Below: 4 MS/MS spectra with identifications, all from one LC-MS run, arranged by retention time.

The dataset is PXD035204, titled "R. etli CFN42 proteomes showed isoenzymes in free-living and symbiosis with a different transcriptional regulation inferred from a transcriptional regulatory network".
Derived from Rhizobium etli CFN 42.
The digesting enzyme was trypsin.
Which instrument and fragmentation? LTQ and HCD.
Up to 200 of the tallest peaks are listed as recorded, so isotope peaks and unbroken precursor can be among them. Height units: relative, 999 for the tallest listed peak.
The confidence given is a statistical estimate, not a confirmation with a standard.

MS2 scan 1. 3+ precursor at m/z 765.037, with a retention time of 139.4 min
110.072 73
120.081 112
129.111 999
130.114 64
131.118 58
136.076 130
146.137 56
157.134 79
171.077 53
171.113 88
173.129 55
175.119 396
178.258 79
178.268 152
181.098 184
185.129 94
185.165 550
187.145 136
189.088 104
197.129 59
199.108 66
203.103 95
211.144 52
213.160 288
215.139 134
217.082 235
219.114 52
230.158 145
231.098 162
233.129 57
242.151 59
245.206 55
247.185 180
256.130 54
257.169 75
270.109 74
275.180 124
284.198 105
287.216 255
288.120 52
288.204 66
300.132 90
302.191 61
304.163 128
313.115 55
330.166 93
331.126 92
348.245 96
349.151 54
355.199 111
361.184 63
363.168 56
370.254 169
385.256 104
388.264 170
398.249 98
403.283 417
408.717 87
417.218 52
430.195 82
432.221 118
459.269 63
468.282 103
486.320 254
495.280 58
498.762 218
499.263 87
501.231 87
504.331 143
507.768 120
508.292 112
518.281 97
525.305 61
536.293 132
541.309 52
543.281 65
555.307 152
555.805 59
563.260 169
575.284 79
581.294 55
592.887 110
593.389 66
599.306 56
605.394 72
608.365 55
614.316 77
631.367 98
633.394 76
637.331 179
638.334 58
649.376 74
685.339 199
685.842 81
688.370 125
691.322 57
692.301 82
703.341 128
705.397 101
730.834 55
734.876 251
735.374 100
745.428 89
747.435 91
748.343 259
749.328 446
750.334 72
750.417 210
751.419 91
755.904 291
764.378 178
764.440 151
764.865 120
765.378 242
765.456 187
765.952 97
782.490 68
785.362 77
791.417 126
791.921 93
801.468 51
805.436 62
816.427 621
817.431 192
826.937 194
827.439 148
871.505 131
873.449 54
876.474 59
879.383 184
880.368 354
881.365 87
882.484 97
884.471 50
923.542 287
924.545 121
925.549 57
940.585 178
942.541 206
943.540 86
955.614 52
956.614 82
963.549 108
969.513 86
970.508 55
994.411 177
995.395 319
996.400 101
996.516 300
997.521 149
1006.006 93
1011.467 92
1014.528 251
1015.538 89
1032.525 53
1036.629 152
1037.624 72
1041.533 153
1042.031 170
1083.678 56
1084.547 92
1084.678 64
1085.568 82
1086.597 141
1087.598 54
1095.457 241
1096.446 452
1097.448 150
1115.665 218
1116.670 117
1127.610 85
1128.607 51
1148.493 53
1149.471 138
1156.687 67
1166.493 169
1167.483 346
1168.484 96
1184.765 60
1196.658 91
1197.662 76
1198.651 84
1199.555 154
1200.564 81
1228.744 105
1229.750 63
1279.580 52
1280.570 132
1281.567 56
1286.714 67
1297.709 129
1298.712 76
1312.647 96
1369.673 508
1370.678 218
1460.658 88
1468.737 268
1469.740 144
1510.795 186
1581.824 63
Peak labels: [(136.076, "imm. Y"), (175.119, "y1"), (211.144, "b2"), (256.130, "internal-PSA"), (270.109, "internal-ATD-H2O"), (288.120, "internal-ATD"), (304.163, "y2"), (349.151, "internal-GYQ"), (355.199, "internal-PSAV"), (432.221, "y3"), (468.282, "b5"), (525.305, "b6"), (563.260, "y4"), (575.284, "internal-PSAVGY"), (599.306, "internal-PTLATD"), (688.370, "b7"), (691.322, "y5"), (730.834, "y13-NH3 2+"), (748.343, "y6"), (816.427, "b8"), (817.431, "b8 isotope"), (879.383, "y7"), (994.411, "y8"), (996.516, "b10-H2O"), (997.521, "b10-H2O isotope"), (1014.528, "b10"), (1015.538, "b10 isotope"), (1095.457, "y9"), (1127.610, "b11"), (1128.607, "b11 isotope"), (1148.493, "y10-H2O"), (1149.471, "y10-NH3"), (1166.493, "y10"), (1198.651, "b12"), (1279.580, "y11"), (1460.658, "y13-NH3")]
ID: IPSAVGYQPTLATDMGQMQER, 0.99
PTMs: none | Molecular formula: C97H157N27O33S2 | Backbone bonds with an ion: 16 of 20

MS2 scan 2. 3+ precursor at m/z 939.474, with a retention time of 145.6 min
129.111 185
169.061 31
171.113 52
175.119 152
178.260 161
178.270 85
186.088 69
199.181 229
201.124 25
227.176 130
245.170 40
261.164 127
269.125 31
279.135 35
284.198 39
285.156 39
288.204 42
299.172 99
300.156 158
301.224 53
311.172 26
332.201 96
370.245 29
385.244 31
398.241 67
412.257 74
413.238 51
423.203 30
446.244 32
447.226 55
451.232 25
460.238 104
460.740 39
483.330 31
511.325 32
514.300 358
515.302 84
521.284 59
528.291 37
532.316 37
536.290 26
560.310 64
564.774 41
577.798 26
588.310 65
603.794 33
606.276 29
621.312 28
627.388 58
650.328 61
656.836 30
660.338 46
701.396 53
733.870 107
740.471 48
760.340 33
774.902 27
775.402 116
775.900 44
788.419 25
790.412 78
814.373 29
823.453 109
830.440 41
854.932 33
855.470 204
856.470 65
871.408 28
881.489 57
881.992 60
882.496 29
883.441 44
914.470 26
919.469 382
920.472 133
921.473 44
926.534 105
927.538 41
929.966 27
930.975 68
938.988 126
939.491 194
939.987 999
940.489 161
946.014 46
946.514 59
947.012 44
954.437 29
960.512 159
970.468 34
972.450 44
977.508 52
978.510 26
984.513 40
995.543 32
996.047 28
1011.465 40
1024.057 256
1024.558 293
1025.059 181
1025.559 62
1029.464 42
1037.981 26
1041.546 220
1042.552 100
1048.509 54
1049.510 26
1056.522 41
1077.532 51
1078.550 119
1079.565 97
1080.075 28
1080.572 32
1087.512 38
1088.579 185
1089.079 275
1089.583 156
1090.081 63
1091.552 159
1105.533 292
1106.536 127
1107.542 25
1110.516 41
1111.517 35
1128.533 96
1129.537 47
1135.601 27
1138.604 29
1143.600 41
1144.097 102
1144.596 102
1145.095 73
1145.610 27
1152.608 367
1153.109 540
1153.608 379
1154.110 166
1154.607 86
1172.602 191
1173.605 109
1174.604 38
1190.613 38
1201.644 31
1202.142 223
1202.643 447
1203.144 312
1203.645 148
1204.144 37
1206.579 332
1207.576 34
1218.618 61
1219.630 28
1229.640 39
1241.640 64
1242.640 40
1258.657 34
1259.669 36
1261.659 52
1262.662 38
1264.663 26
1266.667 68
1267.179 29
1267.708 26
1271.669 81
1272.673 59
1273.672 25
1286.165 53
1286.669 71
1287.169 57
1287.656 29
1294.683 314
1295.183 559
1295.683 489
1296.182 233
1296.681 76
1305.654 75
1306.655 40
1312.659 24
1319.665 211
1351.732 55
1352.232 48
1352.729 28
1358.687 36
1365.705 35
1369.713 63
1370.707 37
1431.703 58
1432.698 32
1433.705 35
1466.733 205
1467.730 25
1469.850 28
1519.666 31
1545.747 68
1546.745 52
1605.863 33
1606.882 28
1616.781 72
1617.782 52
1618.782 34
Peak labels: [(175.119, "y1"), (423.203, "y3"), (451.232, "b5-H2O"), (460.238, "y8 2+"), (460.740, "y8 2+ isotope"), (536.290, "y4"), (701.396, "y6-CH4SO"), (855.470, "y8-CH4SO"), (856.470, "y8-CH4SO isotope"), (914.470, "y18-NH3 2+"), (919.469, "y8"), (920.472, "y8 isotope"), (921.473, "y8 2nd isotope"), (954.437, "b10-H2O"), (972.450, "b10"), (984.513, "y9-CH4SO"), (1011.465, "b11-H2O"), (1029.464, "b11"), (1048.509, "y9"), (1049.510, "y9 isotope"), (1087.512, "y10-H2O"), (1105.533, "y10"), (1106.536, "y10 isotope"), (1107.542, "y10 2nd isotope"), (1110.516, "b12-H2O"), (1111.517, "b12-H2O isotope"), (1128.533, "b12"), (1129.537, "b12 isotope"), (1218.618, "y11"), (1219.630, "y11 isotope"), (1305.654, "y12"), (1306.655, "y12 isotope"), (1312.659, "b14"), (1365.705, "b15-H2O"), (1369.713, "y13-CH4SO"), (1370.707, "y13-CH4SO isotope"), (1433.705, "y13")]
ID: GTPVNM[Oxidation]GEAVGVIAAQSIGEPGTQLTM[Oxidation]R, 0.90
PTMs: oxidation on M6 and oxidation on M27 | Molecular formula: C117H198N34O42S2 | Backbone bonds with an ion: 13 of 27

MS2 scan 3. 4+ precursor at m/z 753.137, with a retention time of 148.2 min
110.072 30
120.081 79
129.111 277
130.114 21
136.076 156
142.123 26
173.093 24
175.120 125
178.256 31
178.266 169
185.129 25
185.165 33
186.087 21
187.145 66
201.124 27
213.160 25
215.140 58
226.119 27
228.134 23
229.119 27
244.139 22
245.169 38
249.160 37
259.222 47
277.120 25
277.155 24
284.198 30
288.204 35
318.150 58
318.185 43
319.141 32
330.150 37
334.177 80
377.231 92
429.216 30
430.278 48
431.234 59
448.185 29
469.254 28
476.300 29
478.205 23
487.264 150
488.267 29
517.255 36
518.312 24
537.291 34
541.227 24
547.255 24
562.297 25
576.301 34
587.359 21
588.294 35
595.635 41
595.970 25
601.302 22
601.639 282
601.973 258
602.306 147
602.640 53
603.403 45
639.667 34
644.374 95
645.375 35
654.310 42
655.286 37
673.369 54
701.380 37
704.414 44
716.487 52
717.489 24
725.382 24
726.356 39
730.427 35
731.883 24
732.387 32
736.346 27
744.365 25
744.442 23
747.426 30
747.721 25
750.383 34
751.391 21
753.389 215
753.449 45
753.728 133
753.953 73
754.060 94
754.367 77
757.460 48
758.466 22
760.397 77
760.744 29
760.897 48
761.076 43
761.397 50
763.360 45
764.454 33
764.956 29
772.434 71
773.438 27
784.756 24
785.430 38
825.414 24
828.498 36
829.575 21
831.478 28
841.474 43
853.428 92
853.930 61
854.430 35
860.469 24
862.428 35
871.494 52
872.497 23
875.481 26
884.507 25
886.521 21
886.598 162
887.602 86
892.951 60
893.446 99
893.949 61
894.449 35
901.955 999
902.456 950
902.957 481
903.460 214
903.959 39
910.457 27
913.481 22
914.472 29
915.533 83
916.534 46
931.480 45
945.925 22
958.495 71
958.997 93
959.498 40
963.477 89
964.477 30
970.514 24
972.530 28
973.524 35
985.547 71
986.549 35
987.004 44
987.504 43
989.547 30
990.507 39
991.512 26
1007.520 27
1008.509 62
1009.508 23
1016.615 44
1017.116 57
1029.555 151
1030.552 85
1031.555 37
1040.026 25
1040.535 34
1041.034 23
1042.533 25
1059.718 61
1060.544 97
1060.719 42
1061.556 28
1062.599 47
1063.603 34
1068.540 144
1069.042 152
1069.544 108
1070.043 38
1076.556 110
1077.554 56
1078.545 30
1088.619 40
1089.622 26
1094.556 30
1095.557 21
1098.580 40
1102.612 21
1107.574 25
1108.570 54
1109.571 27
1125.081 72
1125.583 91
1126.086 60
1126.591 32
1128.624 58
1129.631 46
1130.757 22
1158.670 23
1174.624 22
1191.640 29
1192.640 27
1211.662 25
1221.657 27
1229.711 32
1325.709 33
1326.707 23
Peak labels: [(110.072, "imm. H"), (120.081, "imm. F"), (136.076, "imm. Y"), (175.120, "y1"), (185.165, "internal-VI-CO"), (187.145, "a2"), (201.124, "internal-EV-CO"), (213.160, "internal-VI"), (215.140, "b2"), (228.134, "internal-NL"), (229.119, "internal-EV"), (249.160, "internal-YI-CO"), (277.120, "internal-FE"), (277.155, "internal-YI"), (288.204, "y2"), (319.141, "internal-NGF"), (334.177, "internal-IGY"), (431.234, "internal-GYIP"), (448.185, "internal-NGFE"), (478.205, "internal-PGEGH"), (518.312, "y4"), (601.639, "y16 3+"), (601.973, "y16 3+ isotope"), (602.306, "y16 3+ 2nd isotope"), (602.640, "y16 3+ 3rd isotope"), (704.414, "y6"), (731.883, "y12 2+"), (732.387, "y12 2+ isotope"), (744.365, "b7-NH3"), (760.397, "y13 2+"), (760.897, "y13 2+ isotope"), (761.397, "y13 2+ 2nd isotope"), (841.474, "y7"), (853.428, "y15 2+"), (853.930, "y15 2+ isotope"), (854.430, "y15 2+ 2nd isotope"), (892.951, "y16-H2O 2+"), (893.446, "y16-NH3 2+"), (893.949, "y16-NH3 2+ isotope"), (894.449, "y16-NH3 2+ 2nd isotope"), (901.955, "y16 2+"), (902.456, "y16 2+ isotope"), (902.957, "y16 2+ 2nd isotope"), (903.460, "y16 2+ 3rd isotope"), (913.481, "b9-H2O"), (914.472, "b9-NH3"), (958.495, "y17 2+"), (958.997, "y17 2+ isotope"), (959.498, "y17 2+ 2nd isotope"), (970.514, "y8"), (1040.026, "y18 2+"), (1040.535, "y18 2+ isotope"), (1041.034, "y18 2+ 2nd isotope"), (1068.540, "y19 2+"), (1069.042, "y19 2+ isotope"), (1069.544, "y19 2+ 2nd isotope"), (1070.043, "y19 2+ 3rd isotope"), (1094.556, "b10"), (1095.557, "b10 isotope"), (1098.580, "y9"), (1125.081, "y20 2+"), (1125.583, "y20 2+ isotope"), (1126.086, "y20 2+ 2nd isotope"), (1126.591, "y20 2+ 3rd isotope"), (1174.624, "y21 2+"), (1211.662, "y10"), (1325.709, "y11"), (1326.707, "y11 isotope")]
ID: LTNGFEVIGYIPGEGHNLQEHSVVMIR, 0.99
PTMs: none | Molecular formula: C134H209N37O40S | Backbone bonds with an ion: 19 of 26

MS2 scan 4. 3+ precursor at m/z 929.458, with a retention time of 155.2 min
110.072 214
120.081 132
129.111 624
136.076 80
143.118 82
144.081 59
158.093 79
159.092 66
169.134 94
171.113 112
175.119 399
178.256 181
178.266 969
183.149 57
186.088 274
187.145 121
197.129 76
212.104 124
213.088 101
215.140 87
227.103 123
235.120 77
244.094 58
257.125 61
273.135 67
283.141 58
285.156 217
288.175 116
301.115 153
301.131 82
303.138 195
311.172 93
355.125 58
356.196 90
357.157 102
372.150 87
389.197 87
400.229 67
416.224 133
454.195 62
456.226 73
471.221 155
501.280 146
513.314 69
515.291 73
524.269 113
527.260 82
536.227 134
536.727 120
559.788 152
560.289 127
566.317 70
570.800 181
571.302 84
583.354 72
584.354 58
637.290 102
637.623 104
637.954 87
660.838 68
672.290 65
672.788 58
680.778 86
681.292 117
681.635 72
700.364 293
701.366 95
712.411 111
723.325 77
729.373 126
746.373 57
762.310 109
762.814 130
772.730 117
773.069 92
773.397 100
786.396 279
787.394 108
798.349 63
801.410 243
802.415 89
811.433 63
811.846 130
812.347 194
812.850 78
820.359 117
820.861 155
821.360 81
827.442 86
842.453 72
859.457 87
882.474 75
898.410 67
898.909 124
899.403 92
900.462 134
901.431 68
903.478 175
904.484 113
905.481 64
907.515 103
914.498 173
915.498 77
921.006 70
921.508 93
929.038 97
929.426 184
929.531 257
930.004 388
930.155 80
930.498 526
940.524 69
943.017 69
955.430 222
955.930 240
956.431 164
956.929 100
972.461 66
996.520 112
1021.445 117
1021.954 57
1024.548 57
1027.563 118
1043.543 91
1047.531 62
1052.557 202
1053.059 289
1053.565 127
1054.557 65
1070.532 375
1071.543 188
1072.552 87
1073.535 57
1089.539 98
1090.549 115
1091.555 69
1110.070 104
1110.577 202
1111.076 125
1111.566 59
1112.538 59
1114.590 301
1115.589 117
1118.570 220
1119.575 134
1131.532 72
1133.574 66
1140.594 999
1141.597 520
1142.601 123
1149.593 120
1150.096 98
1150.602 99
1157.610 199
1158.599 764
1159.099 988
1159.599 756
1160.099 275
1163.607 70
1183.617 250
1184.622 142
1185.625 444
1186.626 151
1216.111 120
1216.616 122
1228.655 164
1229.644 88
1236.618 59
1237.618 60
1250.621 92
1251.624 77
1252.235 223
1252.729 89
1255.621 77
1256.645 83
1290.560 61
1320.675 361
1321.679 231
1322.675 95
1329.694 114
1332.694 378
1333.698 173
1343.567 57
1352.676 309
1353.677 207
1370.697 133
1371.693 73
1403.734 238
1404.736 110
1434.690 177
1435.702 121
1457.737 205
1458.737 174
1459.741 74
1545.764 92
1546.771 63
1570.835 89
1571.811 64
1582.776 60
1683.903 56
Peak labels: [(120.081, "imm. F"), (158.093, "y1-NH3"), (175.119, "y1"), (283.141, "internal-ANP"), (524.269, "b9 2+"), (559.788, "b10 2+"), (560.289, "b10 2+ isotope"), (570.800, "y10 2+"), (571.302, "y10 2+ isotope"), (700.364, "y6"), (701.366, "y6 isotope"), (801.410, "y7"), (802.415, "y7 isotope"), (900.462, "b8"), (914.498, "y8"), (915.498, "y8 isotope"), (1043.543, "y9"), (1047.531, "b9"), (1118.570, "b10"), (1119.575, "b10 isotope"), (1140.594, "y10"), (1141.597, "y10 isotope"), (1142.601, "y10 2nd isotope"), (1183.617, "y21 2+"), (1237.618, "y11-H2O"), (1255.621, "y11"), (1256.645, "b12-CH4SO"), (1352.676, "y12"), (1353.677, "y12 isotope"), (1370.697, "b13-CH4SO"), (1371.693, "b13-CH4SO isotope"), (1434.690, "b13"), (1435.702, "b13 isotope"), (1582.776, "b15-CH4SO")]
ID: SM[Oxidation]ADRPIIFAMANPDPEITPEEVAR, 0.99
PTMs: oxidation on M2 | Molecular formula: C120H192N32O40S2 | Backbone bonds with an ion: 12 of 24